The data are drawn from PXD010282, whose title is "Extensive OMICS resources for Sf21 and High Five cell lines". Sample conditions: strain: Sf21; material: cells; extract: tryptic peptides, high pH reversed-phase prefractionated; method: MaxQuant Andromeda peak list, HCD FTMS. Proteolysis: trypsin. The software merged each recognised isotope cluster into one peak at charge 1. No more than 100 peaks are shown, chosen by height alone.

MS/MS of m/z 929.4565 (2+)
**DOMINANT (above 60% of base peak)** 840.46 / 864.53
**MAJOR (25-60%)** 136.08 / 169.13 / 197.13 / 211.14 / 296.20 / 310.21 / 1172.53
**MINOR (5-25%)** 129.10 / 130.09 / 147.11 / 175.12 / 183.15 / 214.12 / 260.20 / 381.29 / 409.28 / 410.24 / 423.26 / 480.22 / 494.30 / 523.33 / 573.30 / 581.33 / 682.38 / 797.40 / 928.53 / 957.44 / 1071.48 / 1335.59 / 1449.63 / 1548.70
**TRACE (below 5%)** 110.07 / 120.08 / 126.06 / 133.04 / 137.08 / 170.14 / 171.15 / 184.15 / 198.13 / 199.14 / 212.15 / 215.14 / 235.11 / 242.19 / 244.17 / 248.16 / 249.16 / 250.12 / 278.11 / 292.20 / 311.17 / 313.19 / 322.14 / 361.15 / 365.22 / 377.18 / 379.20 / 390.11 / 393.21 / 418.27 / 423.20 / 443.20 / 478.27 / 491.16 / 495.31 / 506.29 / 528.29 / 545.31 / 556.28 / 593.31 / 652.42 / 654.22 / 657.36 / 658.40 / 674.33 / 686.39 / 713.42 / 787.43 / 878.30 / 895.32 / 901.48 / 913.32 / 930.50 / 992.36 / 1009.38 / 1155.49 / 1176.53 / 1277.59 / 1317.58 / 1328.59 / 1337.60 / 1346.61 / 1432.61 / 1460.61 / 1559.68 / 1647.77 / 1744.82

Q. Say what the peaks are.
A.
m/z 147.11: y1
m/z 260.20: y2
m/z 423.26: y3
m/z 494.30: y4
m/z 581.33: y5
m/z 682.38: y6
m/z 797.40: y7
m/z 957.44: y8
m/z 1071.48: y9
m/z 1172.53: y10
m/z 1335.59: y11
m/z 1449.63: y12
m/z 1548.70: y13
m/z 1647.77: y14
m/z 1744.82: y15
m/z 211.14: b2
m/z 310.21: b3
m/z 409.28: b4
m/z 523.33: b5
m/z 686.39: b6
m/z 787.43: b7
m/z 901.48: b8
m/z 1176.53: b10
m/z 1277.59: b11
m/z 129.10: y1-H2O
m/z 130.09: y1-NH3
m/z 242.19: y2-H2O
m/z 1155.49: y10-NH3
m/z 1317.58: y11-H2O
m/z 1432.61: y12-NH3
m/z 292.20: b3-H2O
m/z 506.29: b5-NH3
m/z 1346.61: b12-H2O
m/z 183.15: a2
m/z 381.29: a4
m/z 658.40: a6
m/z 169.13: int(PV-CO)
m/z 171.15: int(VV-CO)
m/z 197.13: int(PV)
m/z 199.14: int(VV)
m/z 214.12: int(VN)
m/z 235.11: int(AY)
m/z 250.12: int(NY-CO)
m/z 278.11: int(NY)
m/z 296.20: int(PVV)
m/z 313.19: int(VVN)
m/z 322.14: int(SAY)
m/z 377.18: int(VNY)
m/z 390.11: int(NC(+57.02)D)
m/z 410.24: int(PVVN)
m/z 491.16: int(TNC(+57.02)D)
m/z 573.30: int(PVVNY)
m/z 133.04: imm(C(cam))
m/z 136.08: imm(Y)
m/z 137.08: imm(Y) 13C
m/z 170.14: int(PV-CO) 13C
m/z 184.15: a2 13C
m/z 198.13: int(PV) 13C
m/z 212.15: b2 13C

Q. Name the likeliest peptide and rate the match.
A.
1. IPVVNYTNC(+57.02)DTSAYIK, confident, 99%

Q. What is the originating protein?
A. SFRICE_010759 (SFRICE_010759, A0A2H1WST8, Spodoptera frugiperda), residues 110 to 125 (other genes whose proteins hold it: 1).